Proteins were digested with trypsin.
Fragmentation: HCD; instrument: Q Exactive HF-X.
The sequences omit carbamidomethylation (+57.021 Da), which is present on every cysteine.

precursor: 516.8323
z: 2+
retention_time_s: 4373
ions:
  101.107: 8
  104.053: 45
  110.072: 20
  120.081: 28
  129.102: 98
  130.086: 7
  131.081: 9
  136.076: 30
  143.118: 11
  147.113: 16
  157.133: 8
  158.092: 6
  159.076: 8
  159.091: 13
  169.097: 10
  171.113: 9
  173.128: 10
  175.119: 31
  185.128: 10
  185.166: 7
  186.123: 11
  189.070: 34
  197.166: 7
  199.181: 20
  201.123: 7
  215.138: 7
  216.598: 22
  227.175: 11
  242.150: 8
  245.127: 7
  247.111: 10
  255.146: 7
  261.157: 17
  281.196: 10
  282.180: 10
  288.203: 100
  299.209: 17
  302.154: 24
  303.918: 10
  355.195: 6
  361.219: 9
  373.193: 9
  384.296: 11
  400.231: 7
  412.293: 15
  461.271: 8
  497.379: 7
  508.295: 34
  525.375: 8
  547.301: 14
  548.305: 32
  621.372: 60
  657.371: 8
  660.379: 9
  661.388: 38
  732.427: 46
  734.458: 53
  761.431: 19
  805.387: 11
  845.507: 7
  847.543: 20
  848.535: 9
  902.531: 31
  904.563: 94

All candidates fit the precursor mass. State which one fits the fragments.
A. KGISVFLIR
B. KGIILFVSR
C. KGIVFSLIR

B (KGIILFVSR).

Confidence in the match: 0.99
Fragment assignments: {"904.563": "y8", "621.372": "y5", "734.458": "y6", "175.119": "y1", "120.081": "F immonium", "847.543": "y7", "299.209": "b3", "412.293": "b4", "186.123": "b2", "384.296": "a4", "282.180": "b3-17", "169.097": "b2-17", "281.196": "b3-18", "361.219": "y3", "525.375": "b5", "101.107": "a1", "245.127": "y2-17", "497.379": "a5", "158.092": "y1-17"}
Probable second peptide in the scan: MGLALSSLNK (2+), giving y1 147.113, b2 189.070, y2 261.157, b3 302.154, b4 373.193, y4 461.271, y5 548.305, y6 661.388, y7 732.427, y8 845.507, y9 902.531